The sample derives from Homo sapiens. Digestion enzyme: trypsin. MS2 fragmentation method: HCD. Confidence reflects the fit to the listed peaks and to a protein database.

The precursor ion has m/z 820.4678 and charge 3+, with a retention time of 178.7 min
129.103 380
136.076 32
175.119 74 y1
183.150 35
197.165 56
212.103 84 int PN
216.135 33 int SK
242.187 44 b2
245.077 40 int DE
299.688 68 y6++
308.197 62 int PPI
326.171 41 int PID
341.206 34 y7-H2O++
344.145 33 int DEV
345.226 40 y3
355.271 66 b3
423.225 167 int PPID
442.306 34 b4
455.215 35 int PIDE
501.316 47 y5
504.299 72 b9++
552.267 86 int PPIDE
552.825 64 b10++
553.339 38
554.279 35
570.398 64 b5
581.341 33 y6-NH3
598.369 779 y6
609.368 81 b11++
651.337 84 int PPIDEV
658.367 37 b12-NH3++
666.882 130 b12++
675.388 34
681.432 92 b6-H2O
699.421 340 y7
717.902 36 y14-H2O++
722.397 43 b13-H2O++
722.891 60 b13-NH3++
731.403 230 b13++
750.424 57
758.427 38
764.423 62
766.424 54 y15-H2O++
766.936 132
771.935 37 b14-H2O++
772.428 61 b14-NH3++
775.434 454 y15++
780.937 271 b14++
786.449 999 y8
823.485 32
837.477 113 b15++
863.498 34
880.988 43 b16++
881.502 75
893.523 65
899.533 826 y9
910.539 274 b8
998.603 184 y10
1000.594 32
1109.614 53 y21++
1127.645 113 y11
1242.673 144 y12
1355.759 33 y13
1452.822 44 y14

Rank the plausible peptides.
- KLLSKEPNPPIDEVISTPGVVAR (confidence 0.99)